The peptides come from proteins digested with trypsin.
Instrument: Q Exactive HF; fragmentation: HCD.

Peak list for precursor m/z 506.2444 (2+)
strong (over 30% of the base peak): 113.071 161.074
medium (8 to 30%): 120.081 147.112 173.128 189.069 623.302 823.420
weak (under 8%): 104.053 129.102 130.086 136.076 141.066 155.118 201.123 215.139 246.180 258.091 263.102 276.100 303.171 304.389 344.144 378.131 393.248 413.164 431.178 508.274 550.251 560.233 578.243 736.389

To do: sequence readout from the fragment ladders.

The 2+ precursor ion, m/z 506.2444, has neutral mass 1010.474 Da.

y series, read from the C-terminus, starting from water plus a proton (19.018):
y1 147.112: +128.094 = K
y2 246.180: +99.068 = V
y3 393.248: +147.068 = F
y4 508.274: +115.026 = D
y5 623.302: +115.028 = D
y6 736.389: +113.087 = L/I
y7 823.420: +87.031 = S
From the final y ion to the full peptide (MH+): 188.06 = tentatively G + M, or S + T, order unknown

b ladder, read from the N-terminal end, beginning with a proton (1.007):
b2 189.069: +188.062 = tentatively G + M, or S + T, order unknown
b3 276.100: +87.031 = S

So far the sequence reads [188.062]SLDDFVK, with masses in place of the unread parts. I and L are not distinguished.

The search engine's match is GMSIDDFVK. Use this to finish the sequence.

GM weighs 188.062, for the gap of 188.062.
The peptide's calculated mass is 1010.474 Da.

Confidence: secure
What each peak is: imm M = 104.05, imm F = 120.08, y_1-18 = 129.10, y_1-17 = 130.09, y_1 = 147.11, a_2 = 161.07, internal SI-28 = 173.13, b_2 = 189.07, internal SI = 201.12, y_2 = 246.18, b_3-18 = 258.09, internal DF = 263.10, b_3 = 276.10, internal IDD = 344.14, internal DDF = 378.13, y_3 = 393.25, internal SIDD = 431.18, y_4 = 508.27, y_5 = 623.30, y_6 = 736.39, y_7 = 823.42